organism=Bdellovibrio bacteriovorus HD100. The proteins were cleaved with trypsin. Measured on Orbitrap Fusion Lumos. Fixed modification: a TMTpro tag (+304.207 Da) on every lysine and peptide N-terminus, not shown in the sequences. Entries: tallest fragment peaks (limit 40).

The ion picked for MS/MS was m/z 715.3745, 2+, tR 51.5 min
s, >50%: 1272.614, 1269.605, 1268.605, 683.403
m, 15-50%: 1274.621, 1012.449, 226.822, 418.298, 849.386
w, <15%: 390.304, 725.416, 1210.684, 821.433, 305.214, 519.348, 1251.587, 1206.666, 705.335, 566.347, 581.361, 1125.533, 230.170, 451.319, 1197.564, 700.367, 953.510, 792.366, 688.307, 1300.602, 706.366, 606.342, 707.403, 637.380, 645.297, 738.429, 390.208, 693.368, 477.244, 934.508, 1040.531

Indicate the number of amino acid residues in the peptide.
Number of residues: 11.

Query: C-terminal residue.
R, arginine.

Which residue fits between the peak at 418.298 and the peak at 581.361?
The difference is 163.063, which corresponds to tyrosine (Y), residue mass 163.063.

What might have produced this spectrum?
IYGSPMSSAGR
Certainty: near certain
Not ruled out: none close

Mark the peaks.
y10 = 1012.449; b1 = 418.298; y9 = 849.386; a1 = 390.304; b4 = 725.416; intact tag = 305.214; y7 = 705.335; b2 = 581.361; b6 = 953.510; y8 = 792.366; y7-NH3 = 688.307; parent-H2O^2+ = 706.366; b4-H2O = 707.403; y4 = 390.208; y5 = 477.244; b7 = 1040.531

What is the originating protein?
Glutathione S-transferase (B9G79_01570, A0A1Z3N4E0), residues 4 to 14; the same sequence is also encoded elsewhere (other genes: 2).

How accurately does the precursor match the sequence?
The calculated m/z comes out at 715.3751, for an error of -0.8 ppm.